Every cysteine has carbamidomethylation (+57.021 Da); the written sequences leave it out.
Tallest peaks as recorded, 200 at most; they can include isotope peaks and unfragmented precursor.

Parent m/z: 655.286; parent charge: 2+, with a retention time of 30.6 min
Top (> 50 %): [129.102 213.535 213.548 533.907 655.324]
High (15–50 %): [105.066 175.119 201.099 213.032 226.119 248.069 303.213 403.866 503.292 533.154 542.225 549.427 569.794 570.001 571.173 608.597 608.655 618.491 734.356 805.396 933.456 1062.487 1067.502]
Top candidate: SCEQACASLQR
Posterior probability: 0.99
PTMs: only the fixed ones
Molecular formula: C49H84N18O20S2
Protein match: Probable helicase with zinc finger domain (Helz, Q6DFV5)
Taxon: Mus musculus
Order taken from the database: S1-C2, C6-A7, S8-Q10
Peak labels: y1 = 175.119, b2 = 248.069, y4 = 503.292, y6 = 734.356, y7 = 805.396, y8 = 933.456, y9 = 1062.487

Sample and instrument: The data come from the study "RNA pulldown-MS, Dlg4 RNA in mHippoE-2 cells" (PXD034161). The sample was obtained from Mus musculus. The digesting enzyme was trypsin. The mass spectrometer was Q Exactive HF.